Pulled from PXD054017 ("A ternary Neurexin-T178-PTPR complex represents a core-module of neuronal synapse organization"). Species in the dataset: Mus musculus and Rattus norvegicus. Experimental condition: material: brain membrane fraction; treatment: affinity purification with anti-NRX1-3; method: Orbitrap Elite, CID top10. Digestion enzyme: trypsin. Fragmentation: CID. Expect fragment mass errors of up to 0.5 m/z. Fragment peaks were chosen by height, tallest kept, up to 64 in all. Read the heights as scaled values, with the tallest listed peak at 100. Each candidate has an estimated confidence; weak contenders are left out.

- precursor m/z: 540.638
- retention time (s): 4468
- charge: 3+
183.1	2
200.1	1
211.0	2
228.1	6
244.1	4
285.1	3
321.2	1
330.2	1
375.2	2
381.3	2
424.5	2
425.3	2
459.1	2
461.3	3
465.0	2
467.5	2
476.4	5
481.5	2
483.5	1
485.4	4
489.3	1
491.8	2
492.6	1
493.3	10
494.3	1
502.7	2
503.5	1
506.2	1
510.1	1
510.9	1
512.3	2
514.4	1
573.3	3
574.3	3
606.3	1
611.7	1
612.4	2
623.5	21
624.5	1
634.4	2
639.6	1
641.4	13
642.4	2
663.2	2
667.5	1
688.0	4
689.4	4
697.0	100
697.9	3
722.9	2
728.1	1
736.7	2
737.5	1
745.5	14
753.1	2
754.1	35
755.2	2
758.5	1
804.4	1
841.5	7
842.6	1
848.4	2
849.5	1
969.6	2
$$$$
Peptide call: LNFYLQSLLFHPK (low, 50%); else LNFYIQSLLFHPK (low, 50%)
Mass alone cannot separate the I and L versions.
Observed mass: 1618.892 Da
Explained peaks, taking the likeliest candidate: b2 228.1; y2 244.1; b3 375.2; y3 381.3; y11³⁺ 465.0; y8-H2O²⁺ 476.4; y8²⁺ 485.4; y10²⁺ 623.5; y5 641.4; y5 iso1 642.4; y11-H2O²⁺ 688.0; y11²⁺ 697.0; y12²⁺ 754.1; y7 841.5; y7 iso1 842.6